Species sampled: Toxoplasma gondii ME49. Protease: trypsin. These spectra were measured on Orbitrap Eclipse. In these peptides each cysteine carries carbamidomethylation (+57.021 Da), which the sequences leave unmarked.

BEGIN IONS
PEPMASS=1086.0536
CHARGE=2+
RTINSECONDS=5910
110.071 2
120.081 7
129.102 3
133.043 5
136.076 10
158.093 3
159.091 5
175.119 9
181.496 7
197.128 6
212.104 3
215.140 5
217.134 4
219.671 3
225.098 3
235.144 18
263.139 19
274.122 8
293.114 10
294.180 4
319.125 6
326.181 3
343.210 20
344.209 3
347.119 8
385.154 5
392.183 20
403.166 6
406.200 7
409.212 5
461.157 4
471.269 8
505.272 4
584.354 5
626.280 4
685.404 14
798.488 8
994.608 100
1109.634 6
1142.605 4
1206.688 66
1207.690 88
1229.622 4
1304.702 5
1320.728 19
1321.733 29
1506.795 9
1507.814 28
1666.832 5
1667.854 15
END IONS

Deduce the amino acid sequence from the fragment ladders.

A precursor at m/z 1086.0536 with charge 2+ means a neutral mass of 2170.093 Da.

y ladder as read from the C-terminus, with water plus a proton (19.018) as the base:
y1 175.119: +156.101 = R
y3 343.210: +168.091 = possibly A + P
y4 471.269: +128.059 = Q
y5 584.354: +113.085 = L/I
y6 685.404: +101.050 = T
y7 798.488: +113.084 = L/I
y9 994.608: +196.120 = possibly P + V
y10 1109.634: +115.026 = D
y11 1206.688: +97.054 = P
y12 1320.728: +114.040 = N
y13 1506.795: +186.067 = W
y14 1666.832: +160.037 = C(+57.02)
Last y ion to MH+: 504.27 = a gap, left open

The b ladder begins at 1.007 (a proton) and is read from the N-terminus:
b2 263.139: +262.132 = possibly V + Y
b3 392.183: +129.044 = E
b4 505.272: +113.089 = L/I

Reading, N- to C-terminus: {262.132}ELCWNPD{196.120}LTLQ{168.091}R (unresolved stretches are given as masses). L is written for L/I.

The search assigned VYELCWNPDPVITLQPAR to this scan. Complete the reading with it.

VY accounts for the 262.132 gap (calc. 262.132).
PV accounts for the 196.120 gap (calc. 196.121).
PA accounts for the 168.091 gap (calc. 168.090).
Its calculated mass is 2170.088 Da, and the precursor gives 2170.093.

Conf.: 0.99
Annotated peaks:
C(cam) immonium	133.04
Y immonium	136.08
y_1-NH3	158.09
W immonium	159.09
y_1	175.12
internal-PV	197.13
internal-NP	212.10
internal-IT	215.14
a_2	235.14
b_2	263.14
internal-LC	274.12
internal-YE	293.11
internal-CW-CO	319.13
y_3-NH3	326.18
y_3	343.21
internal-CW	347.12
internal-ELC-H2O	385.15
b_3	392.18
internal-ELC	403.17
internal-YEL	406.20
internal-PDPV	409.21
y_4	471.27
b_4	505.27
y_5	584.35
y_6	685.40
y_7	798.49
y_9	994.61
y_10	1109.63
y_11	1206.69
y_11 13C	1207.69
y_12	1320.73
y_12 13C	1321.73
y_13	1506.80
y_14	1666.83